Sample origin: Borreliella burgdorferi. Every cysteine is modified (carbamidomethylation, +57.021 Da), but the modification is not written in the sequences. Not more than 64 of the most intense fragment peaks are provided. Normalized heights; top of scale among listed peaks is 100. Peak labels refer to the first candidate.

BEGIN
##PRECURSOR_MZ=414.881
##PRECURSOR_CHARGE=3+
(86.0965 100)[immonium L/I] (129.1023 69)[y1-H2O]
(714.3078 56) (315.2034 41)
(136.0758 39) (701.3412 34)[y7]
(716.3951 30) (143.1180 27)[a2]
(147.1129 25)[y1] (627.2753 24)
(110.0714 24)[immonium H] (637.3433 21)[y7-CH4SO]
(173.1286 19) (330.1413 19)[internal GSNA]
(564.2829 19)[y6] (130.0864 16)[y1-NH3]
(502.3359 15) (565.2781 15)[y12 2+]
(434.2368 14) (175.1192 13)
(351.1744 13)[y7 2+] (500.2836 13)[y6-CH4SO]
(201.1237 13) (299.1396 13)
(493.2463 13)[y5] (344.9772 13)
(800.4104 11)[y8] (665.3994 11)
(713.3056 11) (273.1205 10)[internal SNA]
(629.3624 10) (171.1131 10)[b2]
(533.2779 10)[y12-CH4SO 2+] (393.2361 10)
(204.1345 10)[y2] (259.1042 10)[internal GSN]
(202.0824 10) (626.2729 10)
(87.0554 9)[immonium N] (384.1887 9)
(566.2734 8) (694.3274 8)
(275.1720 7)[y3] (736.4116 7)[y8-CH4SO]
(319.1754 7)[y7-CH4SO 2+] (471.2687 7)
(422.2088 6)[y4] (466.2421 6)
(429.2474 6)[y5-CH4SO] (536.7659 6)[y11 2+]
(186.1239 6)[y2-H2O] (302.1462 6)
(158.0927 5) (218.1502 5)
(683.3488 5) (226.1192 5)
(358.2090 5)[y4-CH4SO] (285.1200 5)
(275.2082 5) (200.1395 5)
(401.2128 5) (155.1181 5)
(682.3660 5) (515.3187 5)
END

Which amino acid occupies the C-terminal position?
Lysine, symbol K.

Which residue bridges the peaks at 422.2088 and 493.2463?
With a residue mass of 71.0371, alanine (A) matches the gap of 71.0375.

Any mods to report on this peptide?
Yep: oxidation on M10.

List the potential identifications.
LGSNAVHAAM[Oxidation]AGK, 0.99